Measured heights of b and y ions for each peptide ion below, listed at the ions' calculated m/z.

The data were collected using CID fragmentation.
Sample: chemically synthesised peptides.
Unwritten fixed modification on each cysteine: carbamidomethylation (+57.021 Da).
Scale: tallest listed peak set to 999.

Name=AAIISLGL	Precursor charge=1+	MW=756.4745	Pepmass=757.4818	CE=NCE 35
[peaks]
256.166 : 49 "b3"
302.207 : 37 "y3"
369.250 : 148 "b4"
389.239 : 99 "y4"
456.282 : 370 "b5"
502.324 : 222 "y5"
569.366 : 999 "b6"
615.408 : 86 "y6"
626.387 : 641 "b7"
686.445 : 25 "y7"

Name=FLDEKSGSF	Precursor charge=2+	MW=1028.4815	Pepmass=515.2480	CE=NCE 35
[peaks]
166.086 : 40 "y1"
253.118 : 20 "y2"
261.160 : 260 "b2"
376.187 : 70 "b3"
397.172 : 20 "y4"
432.709 : 40 "b8^2"
441.714 : 30 "y8^2"
505.229 : 20 "b4"
525.267 : 50 "y5"
633.324 : 20 "b5"
654.309 : 100 "y6"
769.336 : 999 "y7"
777.378 : 20 "b7"
864.410 : 60 "b8"
882.420 : 40 "y8"

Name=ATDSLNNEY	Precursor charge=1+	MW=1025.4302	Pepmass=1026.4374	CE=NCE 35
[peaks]
375.151 : 10 "b4"
425.167 : 10 "y3"
488.235 : 40 "b5"
539.210 : 150 "y4"
602.278 : 110 "b6"
652.294 : 40 "y5"
716.321 : 140 "b7"
739.326 : 60 "y6"
845.364 : 999 "b8"
854.353 : 80 "y7"
955.400 : 50 "y8"

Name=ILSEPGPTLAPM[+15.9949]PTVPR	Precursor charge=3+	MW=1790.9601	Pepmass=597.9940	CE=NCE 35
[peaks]
227.175 : 136 "b2"
272.172 : 91 "y2"
314.207 : 45 "b3"
407.218 : 590 "y7^2"
442.737 : 91 "y8^2"
443.250 : 454 "b4"
549.802 : 999 "y10^2"
569.341 : 227 "y5"
675.366 : 590 "y13^2"
739.887 : 45 "y14^2"
783.403 : 363 "y15^2"
795.425 : 590 "b8"
813.429 : 227 "y7"
908.509 : 227 "b9"
979.546 : 545 "b10"

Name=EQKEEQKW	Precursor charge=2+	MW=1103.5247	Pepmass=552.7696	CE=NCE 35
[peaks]
205.097 : 518 "y1"
258.108 : 136 "b2"
333.192 : 456 "y2"
360.172 : 25 "y5^2"
386.203 : 86 "b3"
386.677 : 49 "b6^2"
424.219 : 493 "y6^2"
450.725 : 419 "b7^2"
461.251 : 506 "y3"
488.248 : 999 "y7^2"
515.246 : 210 "b4"
590.293 : 370 "y4"
644.289 : 382 "b5"
719.336 : 579 "y5"
772.347 : 185 "b6"
847.431 : 469 "y6"
900.442 : 579 "b7"

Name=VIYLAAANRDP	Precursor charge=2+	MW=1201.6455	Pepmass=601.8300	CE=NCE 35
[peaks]
213.160 : 171 "b2"
376.223 : 414 "b3"
414.222 : 73 "y8^2"
486.785 : 73 "b9^2"
489.307 : 366 "b4"
495.754 : 853 "y9^2"
501.242 : 195 "y4"
544.298 : 244 "b10^2"
552.296 : 146 "y10^2"
560.344 : 682 "b5"
572.279 : 731 "y5"
631.381 : 390 "b6"
643.316 : 999 "y6"
702.419 : 49 "b7"
714.353 : 926 "y7"
816.461 : 24 "b8"
827.437 : 341 "y8"
990.500 : 390 "y9"

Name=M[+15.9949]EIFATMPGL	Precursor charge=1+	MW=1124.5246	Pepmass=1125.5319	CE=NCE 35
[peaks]
390.169 : 48 "b3"
417.217 : 12 "y4"
537.238 : 24 "b4"
589.301 : 24 "y6"
608.275 : 60 "b5"
709.323 : 180 "b6"
736.370 : 48 "y7"
840.363 : 999 "b7"
849.454 : 12 "y8"
937.416 : 36 "b8"
994.437 : 301 "b9"

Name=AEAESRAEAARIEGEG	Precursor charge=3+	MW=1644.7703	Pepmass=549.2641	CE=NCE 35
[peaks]
201.087 : 90 "b2"
262.103 : 30 "y3"
272.124 : 20 "b3"
391.146 : 20 "y4"
401.167 : 20 "b4"
422.693 : 50 "b8^2"
458.212 : 40 "b9^2"
493.731 : 20 "b10^2"
501.746 : 10 "y10^2"
504.230 : 30 "y5"
571.781 : 40 "b11^2"
579.797 : 10 "y11^2"
623.313 : 80 "y12^2"
628.323 : 70 "b12^2"
644.300 : 10 "b6"
660.331 : 20 "y6"
687.834 : 130 "y13^2"
692.844 : 220 "b13^2"
715.337 : 20 "b7"
721.355 : 90 "b14^2"
723.353 : 999 "y14^2"
731.368 : 20 "y7"
785.876 : 260 "b15^2"
787.874 : 10 "y15^2"
802.405 : 40 "y8"

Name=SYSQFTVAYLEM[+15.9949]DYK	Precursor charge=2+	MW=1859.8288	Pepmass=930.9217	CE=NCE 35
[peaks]
310.176 : 30 "y2"
425.203 : 30 "y3"
466.193 : 10 "b4"
572.238 : 100 "y4"
613.262 : 80 "b5"
701.281 : 320 "y5"
714.309 : 50 "b6"
762.358 : 50 "y12^2"
805.874 : 150 "y13^2"
813.378 : 120 "b7"
814.365 : 430 "y6"
884.415 : 120 "b8"
887.406 : 20 "y14^2"
977.428 : 629 "y7"
1047.478 : 100 "b9"
1048.466 : 999 "y8"
1147.534 : 240 "y9"
1160.562 : 70 "b10"
1248.582 : 350 "y10"
1289.605 : 40 "b11"
1395.650 : 160 "y11"
1436.640 : 30 "b12"
1523.709 : 10 "y12"
1551.667 : 40 "b13"
1610.741 : 30 "y13"
1714.730 : 50 "b14"

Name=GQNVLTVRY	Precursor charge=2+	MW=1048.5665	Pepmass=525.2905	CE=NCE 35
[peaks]
182.081 : 90 "y1"
186.087 : 120 "b2"
300.130 : 110 "b3"
338.182 : 350 "y2"
399.199 : 480 "b4"
432.751 : 30 "y7^2"
434.754 : 460 "b8^2"
437.251 : 190 "y3"
496.780 : 30 "y8^2"
512.283 : 230 "b5"
538.298 : 480 "y4"
613.330 : 90 "b6"
651.382 : 999 "y5"
712.399 : 120 "b7"
750.451 : 130 "y6"
864.494 : 280 "y7"
868.500 : 180 "b8"

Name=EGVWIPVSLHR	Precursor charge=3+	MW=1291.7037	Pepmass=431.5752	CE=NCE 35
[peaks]
354.711 : 999 "y6^2"
411.253 : 300 "y7^2"
504.293 : 290 "y8^2"
553.827 : 20 "y9^2"